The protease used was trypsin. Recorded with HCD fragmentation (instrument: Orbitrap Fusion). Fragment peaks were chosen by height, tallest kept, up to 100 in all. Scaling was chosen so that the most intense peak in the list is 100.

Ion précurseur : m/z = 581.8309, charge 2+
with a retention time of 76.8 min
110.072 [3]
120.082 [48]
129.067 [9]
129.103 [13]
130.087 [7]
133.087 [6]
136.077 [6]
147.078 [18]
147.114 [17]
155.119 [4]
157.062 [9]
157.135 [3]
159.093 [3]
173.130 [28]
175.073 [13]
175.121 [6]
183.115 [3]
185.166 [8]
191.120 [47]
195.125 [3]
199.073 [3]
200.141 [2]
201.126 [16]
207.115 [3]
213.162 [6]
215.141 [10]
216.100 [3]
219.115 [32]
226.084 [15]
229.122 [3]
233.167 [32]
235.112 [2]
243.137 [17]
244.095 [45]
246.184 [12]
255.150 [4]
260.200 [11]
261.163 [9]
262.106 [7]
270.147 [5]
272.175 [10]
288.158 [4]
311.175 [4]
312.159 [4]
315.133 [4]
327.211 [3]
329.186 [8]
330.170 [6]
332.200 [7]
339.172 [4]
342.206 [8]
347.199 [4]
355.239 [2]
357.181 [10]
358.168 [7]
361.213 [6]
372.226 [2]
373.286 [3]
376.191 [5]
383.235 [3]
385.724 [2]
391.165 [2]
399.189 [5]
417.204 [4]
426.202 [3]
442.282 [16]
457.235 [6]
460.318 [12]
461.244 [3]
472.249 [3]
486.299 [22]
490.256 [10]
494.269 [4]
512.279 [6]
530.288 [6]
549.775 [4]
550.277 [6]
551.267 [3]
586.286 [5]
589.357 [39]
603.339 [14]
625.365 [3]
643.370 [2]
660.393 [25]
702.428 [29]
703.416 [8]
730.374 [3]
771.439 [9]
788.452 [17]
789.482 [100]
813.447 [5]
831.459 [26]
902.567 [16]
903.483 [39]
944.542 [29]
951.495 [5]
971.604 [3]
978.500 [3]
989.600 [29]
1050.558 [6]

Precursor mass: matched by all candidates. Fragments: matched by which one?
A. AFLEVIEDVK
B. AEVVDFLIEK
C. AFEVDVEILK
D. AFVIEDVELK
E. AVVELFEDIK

Pick A, AFLEVIEDVK.

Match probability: 99%
Fragment assignments: immonium F at 120.082, a2 at 191.120, b2 at 219.115, y8 at 944.542, y7 at 831.459, y1 at 147.114, y5 at 603.339, y1-H2O at 129.103, y2 at 246.184, y4 at 490.256, internal-LEV at 342.206, b3 at 332.200, y1-NH3 at 130.087, internal-IED at 358.168, y3 at 361.213, internal-VIED at 457.235, y7-H2O at 813.447, y4-H2O at 472.249, b4 at 461.244